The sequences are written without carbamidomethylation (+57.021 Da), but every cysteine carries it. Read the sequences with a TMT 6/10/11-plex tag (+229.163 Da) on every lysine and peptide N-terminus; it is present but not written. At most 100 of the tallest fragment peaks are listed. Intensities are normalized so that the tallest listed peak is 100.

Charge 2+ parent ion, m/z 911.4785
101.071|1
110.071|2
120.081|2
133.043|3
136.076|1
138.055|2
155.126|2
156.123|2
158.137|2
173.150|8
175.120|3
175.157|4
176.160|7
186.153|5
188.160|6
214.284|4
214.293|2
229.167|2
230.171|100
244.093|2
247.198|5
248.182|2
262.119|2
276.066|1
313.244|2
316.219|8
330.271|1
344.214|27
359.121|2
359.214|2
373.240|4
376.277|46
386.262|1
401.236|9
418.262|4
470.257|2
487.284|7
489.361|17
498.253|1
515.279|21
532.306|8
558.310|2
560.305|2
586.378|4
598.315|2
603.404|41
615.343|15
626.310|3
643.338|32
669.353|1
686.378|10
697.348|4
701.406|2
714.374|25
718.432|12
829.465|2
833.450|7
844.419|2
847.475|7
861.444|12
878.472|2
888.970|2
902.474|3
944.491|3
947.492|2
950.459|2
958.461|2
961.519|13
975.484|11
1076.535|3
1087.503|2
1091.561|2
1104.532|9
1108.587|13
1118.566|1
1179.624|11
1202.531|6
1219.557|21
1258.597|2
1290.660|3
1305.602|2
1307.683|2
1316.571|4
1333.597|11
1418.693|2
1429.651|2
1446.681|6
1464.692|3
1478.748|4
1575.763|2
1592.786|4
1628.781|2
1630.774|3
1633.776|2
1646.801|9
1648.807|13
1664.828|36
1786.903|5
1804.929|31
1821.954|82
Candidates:
#1 NGNQAFNEDNLK (0.99)
Molecular formula: C72[13C]8H126N20[15N]2O26
Calculated mass: 1820.9423 Da
Intensity explained: 76%
Measured neutral mass: 1820.942 Da
Order not shown by the fragments: none
Peak assignments:
376.277 → y(1)
489.361 → y(2)
603.404 → y(3)
718.432 → y(4)
847.475 → y(5)
961.519 → y(6)
1108.587 → y(7)
1179.624 → y(8)
1307.683 → y(9)
1478.748 → y(11)
344.214 → b(1)
401.236 → b(2)
515.279 → b(3)
643.338 → b(4)
714.374 → b(5)
861.444 → b(6)
975.484 → b(7)
1104.532 → b(8)
1219.557 → b(9)
1333.597 → b(10)
1446.681 → b(11)
586.378 → y(3)-NH3
701.406 → y(4)-NH3
829.465 → y(5)-H2O
944.491 → y(6)-NH3
1091.561 → y(7)-NH3
1290.660 → y(9)-NH3
498.253 → b(3)-NH3
626.310 → b(4)-NH3
697.348 → b(5)-NH3
844.419 → b(6)-NH3
958.461 → b(7)-NH3
1087.503 → b(8)-NH3
1202.531 → b(9)-NH3
1316.571 → b(10)-NH3
1429.651 → b(11)-NH3
316.219 → a(1)
373.240 → a(2)
487.284 → a(3)
615.343 → a(4)
686.378 → a(5)
833.450 → a(6)
947.492 → a(7)
1076.535 → a(8)
1305.602 → a(10)
1418.693 → a(11)
902.474 → precursor-H2O^2+
1821.954 → precursor
244.093 → int(NE)
262.119 → int(FN)
359.121 → int(NED)
101.071 → Imm-Q
120.081 → Imm-F
230.171 → intact tag

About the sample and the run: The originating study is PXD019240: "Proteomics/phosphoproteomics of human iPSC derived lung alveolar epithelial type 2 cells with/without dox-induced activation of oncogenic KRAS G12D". The sample originates from Homo sapiens. Sample details: strain: iPSC line with NKX2-1 GFP and SFTPC tdTomato reporters; material: iPSC-derived alveolar epithelial type 2 cells; genotype: doxycycline-inducible KRAS G12D in AAVS1; extract: whole proteome; tmt mix: doxycycline vs vehicle. The peptides result from digestion with trypsin. MS/MS acquired on Q Exactive HF-X. Peaks come from MaxQuant's processed lists, in which most multiply charged fragments are given as 1+.